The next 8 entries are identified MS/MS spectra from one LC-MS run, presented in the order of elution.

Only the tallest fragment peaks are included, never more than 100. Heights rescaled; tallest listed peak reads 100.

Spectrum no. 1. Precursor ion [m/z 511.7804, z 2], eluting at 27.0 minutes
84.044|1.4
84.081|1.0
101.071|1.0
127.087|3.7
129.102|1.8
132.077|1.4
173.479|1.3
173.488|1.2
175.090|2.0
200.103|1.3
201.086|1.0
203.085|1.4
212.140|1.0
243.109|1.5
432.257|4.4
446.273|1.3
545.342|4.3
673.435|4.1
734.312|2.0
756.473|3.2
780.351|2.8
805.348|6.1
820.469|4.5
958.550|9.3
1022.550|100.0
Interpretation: AMM[Oxidation]KIGTRV
Certainty: very likely, 90%
Modifications: oxidation on M3 | Order not fixed by the main ion series: A1-M2, G6-V9
Annotation: y4 (432.257) | y5 (545.342) | y6 (673.435) | y7 (820.469) | b2 (203.085) | y7-CH4SO (756.473) | a2 (175.090) | parent (1022.550) | imm(K-NH3) (84.081)

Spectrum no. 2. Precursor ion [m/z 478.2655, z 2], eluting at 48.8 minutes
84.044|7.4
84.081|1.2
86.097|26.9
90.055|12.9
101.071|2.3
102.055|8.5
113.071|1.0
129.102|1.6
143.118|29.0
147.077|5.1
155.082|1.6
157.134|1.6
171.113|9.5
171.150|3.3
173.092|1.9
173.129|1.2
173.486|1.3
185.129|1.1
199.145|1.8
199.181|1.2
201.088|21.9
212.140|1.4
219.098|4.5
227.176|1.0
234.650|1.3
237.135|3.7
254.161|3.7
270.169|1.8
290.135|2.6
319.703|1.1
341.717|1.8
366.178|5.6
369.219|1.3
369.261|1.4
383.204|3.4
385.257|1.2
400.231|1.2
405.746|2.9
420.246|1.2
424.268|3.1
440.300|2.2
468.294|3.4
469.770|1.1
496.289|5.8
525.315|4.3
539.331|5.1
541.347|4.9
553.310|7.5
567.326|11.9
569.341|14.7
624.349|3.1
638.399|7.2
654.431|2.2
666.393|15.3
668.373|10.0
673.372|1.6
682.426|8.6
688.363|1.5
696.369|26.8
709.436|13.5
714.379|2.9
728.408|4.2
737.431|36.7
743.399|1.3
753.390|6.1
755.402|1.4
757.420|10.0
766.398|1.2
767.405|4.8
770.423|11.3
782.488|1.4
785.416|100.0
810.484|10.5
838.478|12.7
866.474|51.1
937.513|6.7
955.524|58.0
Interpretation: GLPRELAEA
Certainty: near certain, 99%
Modifications: none | From protein: SUMO-activating enzyme subunit 2 (UBA2, Q9UBT2) | Species: Homo sapiens | Order not fixed by the main ion series: G1-L2
Annotation: y1 (90.055) | y2 (219.098) | y3 (290.135) | y6 (688.363) | y7 (785.416) | b2 (171.113) | b4 (424.268) | b5 (553.310) | b6 (666.393) | b7 (737.431) | b7²⁺ (369.219) | b8 (866.474) | y2-H2O (201.088) | y7-H2O (767.405) | a2 (143.118) | a5 (525.315) | a6 (638.399) | a7 (709.436) | a8 (838.478) | parent (955.524) | LA-CO internal (157.134) | LA internal (185.129) | PR internal (254.161) | PRE internal (383.204) | LPRE internal (496.289) | PRELA internal (567.326) | PRELAE internal (696.369) | imm(E-H2O) (84.044) | imm(L/I) (86.097) | imm(E) (102.055)

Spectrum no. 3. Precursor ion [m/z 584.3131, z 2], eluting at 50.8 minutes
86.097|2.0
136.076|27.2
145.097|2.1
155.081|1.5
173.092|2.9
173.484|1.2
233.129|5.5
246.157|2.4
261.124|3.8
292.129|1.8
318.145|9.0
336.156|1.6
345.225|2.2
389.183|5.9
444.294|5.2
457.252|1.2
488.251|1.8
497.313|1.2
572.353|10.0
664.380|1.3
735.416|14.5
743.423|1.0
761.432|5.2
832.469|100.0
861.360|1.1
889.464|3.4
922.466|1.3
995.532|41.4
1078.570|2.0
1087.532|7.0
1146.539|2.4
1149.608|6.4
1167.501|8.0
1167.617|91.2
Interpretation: ATYPYQVVRA
Certainty: near certain, 99%
Modifications: none | From protein: Solute carrier family 25 member 32 (SLC25A32, Q9H2D1) | Species: Homo sapiens | Order not fixed by the main ion series: A1-T2
Annotation: y2 (246.157) | y3 (345.225) | y4 (444.294) | y5 (572.353) | y6 (735.416) | y7 (832.469) | y8 (995.532) | b2 (173.092) | b3 (336.156) | b8 (922.466) | b9 (1078.570) | b2-H2O (155.081) | b3-H2O (318.145) | a2 (145.097) | parent (1167.617) | YP-CO internal (233.129) | YP internal (261.124) | YQ internal (292.129) | PYQ internal (389.183) | PYQV internal (488.251) | PYQVVR internal (743.423) | imm(Y) (136.076)

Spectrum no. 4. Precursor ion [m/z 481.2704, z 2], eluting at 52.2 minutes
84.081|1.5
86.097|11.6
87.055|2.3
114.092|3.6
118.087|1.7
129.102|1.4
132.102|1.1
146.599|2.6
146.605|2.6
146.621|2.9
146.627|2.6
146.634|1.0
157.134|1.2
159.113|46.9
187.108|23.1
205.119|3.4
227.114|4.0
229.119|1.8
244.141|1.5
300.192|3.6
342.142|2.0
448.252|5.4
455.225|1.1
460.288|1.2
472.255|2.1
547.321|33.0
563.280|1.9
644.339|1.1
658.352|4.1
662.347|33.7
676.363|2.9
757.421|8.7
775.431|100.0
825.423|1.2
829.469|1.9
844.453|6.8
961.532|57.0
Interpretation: SVLDSRVSV
Certainty: near certain, 99%
Modifications: none | From protein: DmX-like protein 2 (DMXL2, Q8TDJ6) | Species: Homo sapiens | Order not fixed by the main ion series: S1-V2
Annotation: y1 (118.087) | y2 (205.119) | y4 (460.288) | y5 (547.321) | y6 (662.347) | y7 (775.431) | b2 (187.108) | b3 (300.192) | b6 (658.352) | b7 (757.421) | b8 (844.453) | y6-H2O (644.339) | a2 (159.113) | parent (961.532) | LD internal (229.119) | SR internal (244.141) | LDSR internal (472.255) | imm(L/I) (86.097)

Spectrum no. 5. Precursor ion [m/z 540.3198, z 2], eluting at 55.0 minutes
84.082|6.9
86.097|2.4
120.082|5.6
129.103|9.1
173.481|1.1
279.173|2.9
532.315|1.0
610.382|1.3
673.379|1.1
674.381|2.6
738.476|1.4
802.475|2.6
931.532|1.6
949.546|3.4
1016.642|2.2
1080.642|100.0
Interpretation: KM[Oxidation]LGNIKFI
Certainty: very likely, 90%
Modifications: oxidation on M2 | From protein: Eukaryotic translation initiation factor 4 gamma 2 (EIF4G2, P78344) | Species: Homo sapiens | Order not fixed by the main ion series: K1-I6, F8-I9
Annotation: y2 (279.173) | b6 (673.379) | y6-NH3 (674.381) | imm(K-NH3) (84.082) | imm(L/I) (86.097) | imm(F) (120.082)

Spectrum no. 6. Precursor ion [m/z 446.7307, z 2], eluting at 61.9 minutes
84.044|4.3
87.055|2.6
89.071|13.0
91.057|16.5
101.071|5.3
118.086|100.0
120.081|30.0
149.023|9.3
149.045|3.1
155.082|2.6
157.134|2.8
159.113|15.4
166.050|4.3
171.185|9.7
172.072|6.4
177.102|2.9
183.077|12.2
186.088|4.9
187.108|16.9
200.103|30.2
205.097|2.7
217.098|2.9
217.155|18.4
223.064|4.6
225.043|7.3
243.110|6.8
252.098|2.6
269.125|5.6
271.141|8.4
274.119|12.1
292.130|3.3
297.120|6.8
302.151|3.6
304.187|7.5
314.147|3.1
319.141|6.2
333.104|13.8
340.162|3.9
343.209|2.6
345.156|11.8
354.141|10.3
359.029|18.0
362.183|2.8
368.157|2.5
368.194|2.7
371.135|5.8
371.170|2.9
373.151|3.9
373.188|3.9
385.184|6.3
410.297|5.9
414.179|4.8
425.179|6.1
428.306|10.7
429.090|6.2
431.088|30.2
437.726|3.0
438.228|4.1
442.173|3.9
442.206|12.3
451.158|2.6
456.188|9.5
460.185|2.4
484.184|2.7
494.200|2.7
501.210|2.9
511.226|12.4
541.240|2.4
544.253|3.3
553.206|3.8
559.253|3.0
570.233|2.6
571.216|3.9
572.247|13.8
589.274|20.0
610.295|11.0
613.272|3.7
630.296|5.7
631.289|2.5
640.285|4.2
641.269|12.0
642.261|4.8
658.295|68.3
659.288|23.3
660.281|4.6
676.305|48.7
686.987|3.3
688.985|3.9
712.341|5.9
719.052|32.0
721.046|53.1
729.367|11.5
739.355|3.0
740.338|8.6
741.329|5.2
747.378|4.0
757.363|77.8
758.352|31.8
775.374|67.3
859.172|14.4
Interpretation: AQANGFSVV
Certainty: near certain, 99%
Modifications: none | From protein: Methionine aminopeptidase 1 (METAP1, P53582) | Species: Homo sapiens | Order not fixed by the main ion series: A1-Q2
Annotation: y1 (118.086) | y2 (217.155) | y3 (304.187) | b2 (200.103) | b3 (271.141) | b4 (385.184) | b5 (442.206) | b6 (589.274) | b7 (676.305) | b8 (775.374) | b2-NH3 (183.077) | b4-NH3 (368.157) | b5-NH3 (425.179) | b6-NH3 (572.247) | b7-H2O (658.295) | b8-H2O (757.363) | b8-NH3 (758.352) | a8 (747.378) | parent-H2O²⁺ (437.726) | SV-CO internal (159.113) | NG internal (172.072) | GF-CO internal (177.102) | AN internal (186.088) | SV internal (187.108) | GF internal (205.097) | ANG internal (243.110) | GFS-H2O internal (274.119) | GFS internal (292.130) | QAN internal (314.147) | NGF internal (319.141) | QANG internal (371.170) | imm(Q-NH3) (84.044) | imm(N) (87.055) | imm(Q) (101.071) | imm(F) (120.081)

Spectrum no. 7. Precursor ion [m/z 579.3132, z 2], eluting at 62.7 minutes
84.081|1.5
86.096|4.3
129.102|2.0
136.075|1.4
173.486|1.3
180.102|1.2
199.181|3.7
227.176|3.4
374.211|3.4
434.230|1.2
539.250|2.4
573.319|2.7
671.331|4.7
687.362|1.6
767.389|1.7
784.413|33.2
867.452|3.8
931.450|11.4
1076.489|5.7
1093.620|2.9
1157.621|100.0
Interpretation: LLM[Oxidation]PNGPMRI
Certainty: very likely, 90%
Modifications: oxidation on M3 | From protein: Proliferation-associated protein 2G4 (PA2G4, Q9UQ80) | Species: Homo sapiens | Order not fixed by the main ion series: G6-I10
Annotation: y5 (573.319) | y6 (687.362) | y7 (784.413) | y8 (931.450) | b2 (227.176) | b3 (374.211) | y7-NH3 (767.389) | y8-CH4SO (867.452) | a2 (199.181) | parent (1157.621) | imm(L/I) (86.096)

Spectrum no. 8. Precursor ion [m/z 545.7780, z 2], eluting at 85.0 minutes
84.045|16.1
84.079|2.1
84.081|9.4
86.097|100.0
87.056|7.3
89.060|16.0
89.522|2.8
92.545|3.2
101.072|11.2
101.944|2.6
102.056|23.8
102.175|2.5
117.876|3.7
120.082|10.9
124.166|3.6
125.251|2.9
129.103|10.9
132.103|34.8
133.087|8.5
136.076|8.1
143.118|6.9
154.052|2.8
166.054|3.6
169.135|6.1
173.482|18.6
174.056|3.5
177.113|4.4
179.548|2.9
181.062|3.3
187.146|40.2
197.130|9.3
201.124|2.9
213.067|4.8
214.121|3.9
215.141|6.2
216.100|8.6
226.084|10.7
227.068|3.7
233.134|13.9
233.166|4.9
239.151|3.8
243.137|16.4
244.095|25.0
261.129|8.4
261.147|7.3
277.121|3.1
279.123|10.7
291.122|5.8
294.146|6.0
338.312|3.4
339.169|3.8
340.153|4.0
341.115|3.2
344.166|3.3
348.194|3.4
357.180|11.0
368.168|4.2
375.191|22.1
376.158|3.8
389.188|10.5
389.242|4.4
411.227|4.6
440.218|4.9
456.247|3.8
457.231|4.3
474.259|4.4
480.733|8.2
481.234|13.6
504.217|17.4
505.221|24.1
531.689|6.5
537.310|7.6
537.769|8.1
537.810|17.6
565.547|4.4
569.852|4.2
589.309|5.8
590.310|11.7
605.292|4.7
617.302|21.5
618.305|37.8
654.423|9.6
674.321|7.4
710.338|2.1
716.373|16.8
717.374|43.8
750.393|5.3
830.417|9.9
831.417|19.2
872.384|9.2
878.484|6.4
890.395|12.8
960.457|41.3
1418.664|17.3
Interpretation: M[Oxidation]LQDIVNEI
Certainty: near certain, 99%
Modifications: oxidation on M1 | From protein: Zinc finger MYM-type protein 1 (ZMYM1, Q5SVZ6) | Species: Homo sapiens | Order not fixed by the main ion series: M1-L2
Annotation: y1 (132.103) | y2 (261.147) | y3 (375.191) | y4 (474.259) | b2 (261.129) | b3 (389.188) | b4 (504.217) | b5 (617.302) | b6 (716.373) | b7 (830.417) | y2-H2O (243.137) | y3-H2O (357.180) | y4-H2O (456.247) | y4-NH3 (457.231) | b2-CH4SO (197.130) | b4-CH4SO (440.218) | a2 (233.134) | a5 (589.309) | imm(E-H2O) (84.045) | imm(L/I) (86.097) | imm(N) (87.056) | imm(Q) (101.072) | imm(E) (102.056)

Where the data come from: The sample is from Homo sapiens. Sample details: run type: fraction series; strain: SK-N-MC expressing HLA-A*02:01; material: cells; health: Ewing sarcoma; treatment: untreated; extract: HLA class I peptides (bb7.2 immunoprecipitation); fraction: 7. Protease treatment was omitted before the peptides were measured. Which instrument? Orbitrap Fusion.